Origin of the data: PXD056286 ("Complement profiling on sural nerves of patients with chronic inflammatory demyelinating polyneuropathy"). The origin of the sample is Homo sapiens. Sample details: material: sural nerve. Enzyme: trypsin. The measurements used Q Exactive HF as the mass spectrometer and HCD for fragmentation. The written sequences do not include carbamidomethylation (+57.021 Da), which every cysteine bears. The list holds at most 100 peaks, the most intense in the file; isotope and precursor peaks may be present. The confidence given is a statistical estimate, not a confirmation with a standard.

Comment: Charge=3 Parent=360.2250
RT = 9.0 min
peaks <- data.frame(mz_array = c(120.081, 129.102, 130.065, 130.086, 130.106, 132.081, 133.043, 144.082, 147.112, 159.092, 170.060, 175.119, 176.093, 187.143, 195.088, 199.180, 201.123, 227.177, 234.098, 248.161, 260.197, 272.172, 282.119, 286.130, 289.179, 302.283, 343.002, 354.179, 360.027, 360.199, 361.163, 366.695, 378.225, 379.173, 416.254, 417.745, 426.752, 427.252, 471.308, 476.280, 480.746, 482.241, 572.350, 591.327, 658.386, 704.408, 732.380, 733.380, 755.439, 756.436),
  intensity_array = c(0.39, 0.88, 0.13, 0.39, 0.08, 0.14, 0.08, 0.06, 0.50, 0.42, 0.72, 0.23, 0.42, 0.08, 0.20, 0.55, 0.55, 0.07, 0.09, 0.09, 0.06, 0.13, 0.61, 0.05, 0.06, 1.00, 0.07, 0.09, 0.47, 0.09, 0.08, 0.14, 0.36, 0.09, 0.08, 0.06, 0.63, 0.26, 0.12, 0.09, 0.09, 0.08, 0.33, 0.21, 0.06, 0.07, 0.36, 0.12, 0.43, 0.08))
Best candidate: LLPPKNPATK
Reliability: high
Precursor error: -1.4 ppm | Explained intensity: 36% | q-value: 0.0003 | Measured neutral mass: 1077.653 Da
Annotated peaks: 129.10 [y1-H2O], 130.09 [y1-NH3], 130.11 [y1-H2O isotope], 147.11 [y1], 199.18 [a2], 227.18 [b2], 248.16 [y2], 378.23 [y7^2], 416.25 [y4], 417.75 [y8-H2O^2], 426.75 [y8^2], 427.25 [y8^2 isotope], 658.39 [y6], 755.44 [y7], 756.44 [y7 isotope]